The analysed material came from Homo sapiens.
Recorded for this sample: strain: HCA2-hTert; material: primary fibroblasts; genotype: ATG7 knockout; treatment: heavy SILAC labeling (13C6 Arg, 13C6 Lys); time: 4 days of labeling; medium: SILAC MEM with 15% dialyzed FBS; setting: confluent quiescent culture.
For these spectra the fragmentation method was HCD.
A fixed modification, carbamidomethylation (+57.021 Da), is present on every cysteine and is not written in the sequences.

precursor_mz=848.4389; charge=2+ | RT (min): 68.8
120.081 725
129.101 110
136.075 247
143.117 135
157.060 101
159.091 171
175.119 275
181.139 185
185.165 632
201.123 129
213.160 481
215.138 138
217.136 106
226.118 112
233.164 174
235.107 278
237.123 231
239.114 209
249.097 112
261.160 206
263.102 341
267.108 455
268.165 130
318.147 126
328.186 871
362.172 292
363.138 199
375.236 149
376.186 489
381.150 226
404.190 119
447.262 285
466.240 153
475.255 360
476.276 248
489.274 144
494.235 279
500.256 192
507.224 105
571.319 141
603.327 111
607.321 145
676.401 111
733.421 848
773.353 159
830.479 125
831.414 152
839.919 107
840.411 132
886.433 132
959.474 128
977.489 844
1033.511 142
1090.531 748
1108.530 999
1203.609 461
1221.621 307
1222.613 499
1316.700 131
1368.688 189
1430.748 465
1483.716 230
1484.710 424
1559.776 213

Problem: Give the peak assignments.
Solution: 175.119 y1, 375.236 y3, 476.276 y4, 676.401 y6, 733.421 y7, 977.489 y9, 1108.530 y10, 1221.621 y11, 1368.688 y12, 1483.716 y13, 213.160 b2, 328.186 b3, 475.255 b4, 831.414 y8-NH3, 959.474 y9-H2O, 1090.531 y10-H2O, 1203.609 y11-H2O, 185.165 a2, 447.262 a4, 839.919 prec-NH3^2, 201.123 internal-SI, 215.138 internal-IT, 233.164 internal-FL-CO, 235.107 internal-DF-CO, 261.160 internal-FL, 263.102 internal-DF, 362.172 internal-VDF, 376.186 internal-DFL, 507.224 internal-DFLM, 120.081 immonium F

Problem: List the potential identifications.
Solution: IVDFLMEN(deam)GSITSIR
Estimated probability: 99%

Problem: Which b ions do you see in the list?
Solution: b2, b3 and b4.

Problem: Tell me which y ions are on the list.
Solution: y1, y3, y4, y6, y7, y9, y10, y11, y12 and y13.

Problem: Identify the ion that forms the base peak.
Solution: m/z 1108.530 = y10; the last 10 residues (MENGSITSIR), charge 1+.

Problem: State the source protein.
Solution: Translation initiation factor eIF2B subunit gamma (EIF2B3, Q9NR50), residues 211 to 225.